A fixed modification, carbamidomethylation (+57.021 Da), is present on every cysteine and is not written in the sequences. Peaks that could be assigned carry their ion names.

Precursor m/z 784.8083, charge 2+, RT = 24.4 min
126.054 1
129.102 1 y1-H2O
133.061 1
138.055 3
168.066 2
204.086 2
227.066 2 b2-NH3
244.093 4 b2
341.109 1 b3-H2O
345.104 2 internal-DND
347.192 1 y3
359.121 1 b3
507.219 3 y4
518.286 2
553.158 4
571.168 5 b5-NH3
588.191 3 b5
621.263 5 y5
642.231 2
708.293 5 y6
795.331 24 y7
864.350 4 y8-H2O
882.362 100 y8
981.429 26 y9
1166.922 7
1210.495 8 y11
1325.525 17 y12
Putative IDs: {"DQDNDVSSSNCAEK": "99%"}
Mods: only the fixed ones
Elemental formula: C58H93N19O30S
Bonds covered: 9 of 13
Protein's organism: Homo sapiens
Precursor neutral mass: 1567.602 Da

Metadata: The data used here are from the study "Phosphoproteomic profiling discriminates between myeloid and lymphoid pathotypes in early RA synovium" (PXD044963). Material from Homo sapiens was analysed. The sample: material: synovial tissue biopsy; clinical group: rheumatoid arthritis, lymphoid pathotype; treatment: none (treatment-naive); extract: total proteome. The sample was digested using trypsin. Instrument for these spectra: Q Exactive.